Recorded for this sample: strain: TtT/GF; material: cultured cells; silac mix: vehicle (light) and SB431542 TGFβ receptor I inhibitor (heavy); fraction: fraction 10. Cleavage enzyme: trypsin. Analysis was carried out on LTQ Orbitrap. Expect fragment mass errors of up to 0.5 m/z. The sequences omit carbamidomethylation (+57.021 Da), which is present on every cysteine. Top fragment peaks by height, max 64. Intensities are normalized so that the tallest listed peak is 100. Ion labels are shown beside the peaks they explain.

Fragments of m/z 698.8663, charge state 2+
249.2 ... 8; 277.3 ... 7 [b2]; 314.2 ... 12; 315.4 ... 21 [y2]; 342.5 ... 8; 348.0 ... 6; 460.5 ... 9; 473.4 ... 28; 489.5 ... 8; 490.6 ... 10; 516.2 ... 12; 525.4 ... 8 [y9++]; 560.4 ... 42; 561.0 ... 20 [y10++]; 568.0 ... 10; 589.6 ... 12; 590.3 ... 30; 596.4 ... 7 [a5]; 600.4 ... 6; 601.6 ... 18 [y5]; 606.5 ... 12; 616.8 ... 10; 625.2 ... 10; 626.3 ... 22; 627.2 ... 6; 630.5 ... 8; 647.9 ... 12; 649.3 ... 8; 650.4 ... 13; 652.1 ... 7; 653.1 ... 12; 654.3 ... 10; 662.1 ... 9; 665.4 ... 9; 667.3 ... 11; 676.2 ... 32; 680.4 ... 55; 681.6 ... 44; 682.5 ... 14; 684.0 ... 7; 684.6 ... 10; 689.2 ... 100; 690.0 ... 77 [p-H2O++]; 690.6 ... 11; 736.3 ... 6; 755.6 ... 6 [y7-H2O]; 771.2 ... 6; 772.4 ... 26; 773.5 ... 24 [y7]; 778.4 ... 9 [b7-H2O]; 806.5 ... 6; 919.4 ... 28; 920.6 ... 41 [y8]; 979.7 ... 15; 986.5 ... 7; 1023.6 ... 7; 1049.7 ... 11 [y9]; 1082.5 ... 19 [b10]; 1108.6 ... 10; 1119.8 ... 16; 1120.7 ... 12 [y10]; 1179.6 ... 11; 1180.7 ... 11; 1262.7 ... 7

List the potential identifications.
YLAEFATGNDR[+6.0201]K[+6.0201]
Est. probability: 99%

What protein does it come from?
14-3-3 protein epsilon (Ywhae, P62259), residues 131 to 142.

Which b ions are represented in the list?
b2 and b10.

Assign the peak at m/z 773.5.
At m/z 773.5: y7, corresponding to the last 7 residues (ATGNDRK), charge 1+.